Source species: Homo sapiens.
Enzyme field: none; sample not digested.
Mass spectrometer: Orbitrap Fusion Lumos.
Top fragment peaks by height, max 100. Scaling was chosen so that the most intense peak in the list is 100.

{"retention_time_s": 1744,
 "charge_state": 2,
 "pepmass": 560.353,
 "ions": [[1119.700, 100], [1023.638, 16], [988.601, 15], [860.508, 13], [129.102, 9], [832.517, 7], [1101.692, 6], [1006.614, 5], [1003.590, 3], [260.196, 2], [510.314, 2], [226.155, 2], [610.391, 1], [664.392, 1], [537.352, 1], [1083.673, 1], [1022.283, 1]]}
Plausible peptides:
1. RPKQPGPVKL, probability 90%
Share of listed intensity explained: 77%
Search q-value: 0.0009
Protein's organism: Homo sapiens
Observed mass: 1118.691 Da
Matched peaks:
mz,ion
1119.700,prec
988.601,b9
860.508,b8
832.517,a8
260.196,y2
510.314,b4
610.391,y6
664.392,b6